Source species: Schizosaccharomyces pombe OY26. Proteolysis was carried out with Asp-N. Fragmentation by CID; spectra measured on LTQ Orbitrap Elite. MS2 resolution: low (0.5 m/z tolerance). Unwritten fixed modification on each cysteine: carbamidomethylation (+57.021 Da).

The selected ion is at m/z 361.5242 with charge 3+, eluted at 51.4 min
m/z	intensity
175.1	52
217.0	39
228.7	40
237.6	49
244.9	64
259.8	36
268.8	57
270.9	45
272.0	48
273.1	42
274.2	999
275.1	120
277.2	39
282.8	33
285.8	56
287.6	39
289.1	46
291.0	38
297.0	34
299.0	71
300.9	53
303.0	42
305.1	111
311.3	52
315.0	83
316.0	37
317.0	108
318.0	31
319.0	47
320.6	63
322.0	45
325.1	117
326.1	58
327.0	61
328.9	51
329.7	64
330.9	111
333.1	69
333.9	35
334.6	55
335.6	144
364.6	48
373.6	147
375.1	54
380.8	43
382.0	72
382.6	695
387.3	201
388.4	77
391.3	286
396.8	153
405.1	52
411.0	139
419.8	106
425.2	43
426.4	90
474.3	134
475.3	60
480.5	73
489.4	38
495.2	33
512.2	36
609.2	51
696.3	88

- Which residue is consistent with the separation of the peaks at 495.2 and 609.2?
  Measured gap 114.0 versus residue mass 114.0: a match to asparagine (N).

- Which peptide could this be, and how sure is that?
  DEHINSLVR (99%)

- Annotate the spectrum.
  175.1 [y1], 274.2 [y2], 387.3 [y3], 474.3 [y4], 237.6 [y4²⁺], 419.8 [y7²⁺], 495.2 [b4], 609.2 [b5], 305.1 [b5²⁺], 696.3 [b6], 411.0 [y7-H2O²⁺], 217.0 [a2]